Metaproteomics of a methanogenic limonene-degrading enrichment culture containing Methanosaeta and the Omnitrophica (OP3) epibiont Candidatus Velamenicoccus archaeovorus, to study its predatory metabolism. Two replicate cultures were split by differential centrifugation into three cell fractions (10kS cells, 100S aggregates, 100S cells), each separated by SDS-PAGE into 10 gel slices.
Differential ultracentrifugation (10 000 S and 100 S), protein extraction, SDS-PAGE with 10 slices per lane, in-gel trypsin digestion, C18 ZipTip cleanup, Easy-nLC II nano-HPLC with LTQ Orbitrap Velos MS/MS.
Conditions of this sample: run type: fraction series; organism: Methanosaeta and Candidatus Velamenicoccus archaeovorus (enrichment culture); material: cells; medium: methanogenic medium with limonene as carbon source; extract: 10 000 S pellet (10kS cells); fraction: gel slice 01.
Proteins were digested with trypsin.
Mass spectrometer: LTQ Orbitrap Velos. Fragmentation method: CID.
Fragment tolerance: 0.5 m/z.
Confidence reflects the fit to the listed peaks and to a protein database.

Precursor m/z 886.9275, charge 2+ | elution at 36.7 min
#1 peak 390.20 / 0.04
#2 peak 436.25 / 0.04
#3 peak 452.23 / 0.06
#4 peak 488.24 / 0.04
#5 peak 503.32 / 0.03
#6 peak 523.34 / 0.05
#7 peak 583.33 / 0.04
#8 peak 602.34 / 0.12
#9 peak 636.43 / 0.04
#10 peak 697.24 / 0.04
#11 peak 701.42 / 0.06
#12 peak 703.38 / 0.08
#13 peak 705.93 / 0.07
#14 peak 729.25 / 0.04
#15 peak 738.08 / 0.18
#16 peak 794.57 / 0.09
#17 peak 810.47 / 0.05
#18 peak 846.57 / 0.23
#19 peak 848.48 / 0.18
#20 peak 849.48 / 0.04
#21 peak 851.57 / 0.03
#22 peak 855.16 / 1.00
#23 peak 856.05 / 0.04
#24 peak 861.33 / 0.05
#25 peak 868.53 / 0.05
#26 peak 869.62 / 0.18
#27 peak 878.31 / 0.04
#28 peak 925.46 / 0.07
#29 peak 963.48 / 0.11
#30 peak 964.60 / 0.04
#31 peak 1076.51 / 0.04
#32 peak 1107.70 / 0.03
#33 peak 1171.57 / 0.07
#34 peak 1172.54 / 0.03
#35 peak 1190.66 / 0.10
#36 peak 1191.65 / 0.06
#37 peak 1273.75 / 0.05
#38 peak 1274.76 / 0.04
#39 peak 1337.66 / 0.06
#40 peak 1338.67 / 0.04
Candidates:
#1 ANLHM[+15.9949]NLDFVNAQNR | 99%
Mods: oxidation on M5
Calculated mass: 1771.8424 Da
Precursor error: -1.1 ppm
Share of listed intensity explained: 40%
Backbone bonds with an ion: 11 of 14
Labelled peaks:
mz,ion
488.24,y4
602.34,y5
701.42,y6
848.48,y7
963.48,y8
1076.51,y9
1190.66,y10
1337.66,y11
738.08,y12^2+
794.57,y13^2+
851.57,y14^2+
436.25,b4
583.33,b5
697.24,b6
810.47,b7
925.46,b8
1171.57,b10
849.48,y7 isotope
964.60,y8 isotope
1191.65,y10 isotope